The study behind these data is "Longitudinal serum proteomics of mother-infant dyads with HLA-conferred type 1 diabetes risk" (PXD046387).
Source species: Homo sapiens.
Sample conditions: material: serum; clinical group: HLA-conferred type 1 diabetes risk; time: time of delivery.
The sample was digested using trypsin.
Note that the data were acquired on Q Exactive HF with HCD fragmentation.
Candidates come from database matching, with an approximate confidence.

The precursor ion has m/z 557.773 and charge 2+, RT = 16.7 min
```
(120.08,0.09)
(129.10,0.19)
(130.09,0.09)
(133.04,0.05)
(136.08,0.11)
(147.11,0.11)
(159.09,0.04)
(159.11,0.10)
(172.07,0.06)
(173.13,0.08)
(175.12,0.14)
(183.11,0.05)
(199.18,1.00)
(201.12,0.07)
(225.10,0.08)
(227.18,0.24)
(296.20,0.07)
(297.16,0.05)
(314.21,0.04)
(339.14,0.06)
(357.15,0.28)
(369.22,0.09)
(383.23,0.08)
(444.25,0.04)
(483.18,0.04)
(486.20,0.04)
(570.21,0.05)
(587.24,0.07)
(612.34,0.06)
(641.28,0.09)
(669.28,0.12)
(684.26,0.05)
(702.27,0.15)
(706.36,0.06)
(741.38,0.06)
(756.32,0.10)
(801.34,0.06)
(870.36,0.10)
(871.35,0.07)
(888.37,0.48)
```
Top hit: LISVDTEHSN
Confidence in the match: 99%
Also possible: n/a
Calculated monoisotopic mass: 1113.5302 Da
Explained intensity: 64%
Backbone bonds with an ion: 6 of 9
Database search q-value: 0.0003
From protein: Ceruloplasmin (CP, P00450)
Protein positions: 44-53
Precursor neutral mass: 1113.531 Da
Peak assignments: 173.13 = int(IS-CO); 183.11 = int(IS-H2O); 199.18 = a(2)+; 201.12 = int(IS); 225.10 = int(HS); 227.18 = b(2)+; 296.20 = b(3)-H2O+; 314.21 = b(3)+; 339.14 = y(3)-H2O+; 357.15 = y(3)+; 483.18 = int(DTEH); 486.20 = y(4)+; 570.21 = y(5)-NH3+; 587.24 = y(5)+; 684.26 = y(6)-H2O+; 702.27 = y(6)+; 801.34 = y(7)+; 870.36 = y(8)-H2O+; 871.35 = y(8)-NH3+; 888.37 = y(8)+